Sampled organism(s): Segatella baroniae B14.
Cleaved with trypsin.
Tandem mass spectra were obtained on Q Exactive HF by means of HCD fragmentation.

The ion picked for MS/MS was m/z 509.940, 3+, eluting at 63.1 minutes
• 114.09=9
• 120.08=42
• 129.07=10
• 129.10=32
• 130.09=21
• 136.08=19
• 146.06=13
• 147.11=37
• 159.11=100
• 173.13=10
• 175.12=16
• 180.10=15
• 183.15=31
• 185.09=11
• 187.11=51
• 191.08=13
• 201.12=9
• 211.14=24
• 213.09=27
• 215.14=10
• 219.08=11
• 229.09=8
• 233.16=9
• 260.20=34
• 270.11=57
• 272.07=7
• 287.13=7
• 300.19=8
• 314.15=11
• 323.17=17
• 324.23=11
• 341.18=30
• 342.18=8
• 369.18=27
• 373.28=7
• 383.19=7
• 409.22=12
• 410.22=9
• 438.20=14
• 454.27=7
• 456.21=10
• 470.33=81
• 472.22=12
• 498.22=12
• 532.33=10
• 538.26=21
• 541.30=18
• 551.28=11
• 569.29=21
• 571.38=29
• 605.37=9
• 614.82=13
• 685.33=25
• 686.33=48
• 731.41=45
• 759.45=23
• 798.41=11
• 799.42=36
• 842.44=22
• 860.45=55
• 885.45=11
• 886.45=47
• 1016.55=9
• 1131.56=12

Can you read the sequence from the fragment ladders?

The precursor sits at m/z 509.940 with charge 3+, so the neutral mass is 1526.798 Da.

y series, C-terminal end first, starting from the mass of water plus a proton (19.018):
y1 147.11: +128.09 = K
y2 260.20: +113.09 = L/I
y3 373.28: +113.08 = L/I
y4 470.33: +97.05 = P
y5 571.38: +101.05 = T
y6 731.41: +160.03 = C(+57.02)
y7 860.45: +129.04 = E
y(n) 1016.55: +156.10 = perhaps R, or G + V (order unknown)
y(n) 1131.56: +115.01 = D
Remainder from the last y ion to MH+: 396.25 = an open gap

Reading from the N-terminal end, the b series starts at a proton (1.007):
b2 187.11: +186.10 = perhaps S + V (order unknown)
b3 300.19: +113.08 = L/I
b(n) 569.29: +269.10 = an open gap

Given the precursor mass, the b ion at 300.19 and the y ion at 1131.56 break bonds that are 97.06 apart: P
Given the precursor mass, the b ion at 569.29 and the y ion at 1016.55 break bonds that are 57.03 apart: G
Given the precursor mass, the b ion at 569.29 and the y ion at 860.45 break bonds that are 99.07 apart: V

Reading, N- to C-terminus: <gap 186.10>LPDGVEC[Carbamidomethyl]TPLLK (unresolved stretches are given as masses). Read L as L or I.

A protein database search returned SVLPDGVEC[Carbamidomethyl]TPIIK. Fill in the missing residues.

- SV: calculated 186.100, observed 186.10
Whole peptide: calculated 1526.801 Da, measured 1526.798.

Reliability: 99%
Fragment annotation: 129.10 y1-18 | 130.09 y1-17 | 147.11 y1 | 159.11 a2 | 187.11 b2 | 260.20 y2 | 270.11 internal PDG | 300.19 b3 | 324.23 internal PII | 369.18 internal PDGV | 373.28 y3 | 383.19 internal LPDG | 470.33 y4 | 498.22 internal PDGVE | 541.30 a6 | 551.28 b6-18 | 569.29 b6 | 571.38 y5 | 614.82 y11^2 | 731.41 y6 | 842.44 y7-18 | 860.45 y7 | 1016.55 y9 | 1131.56 y10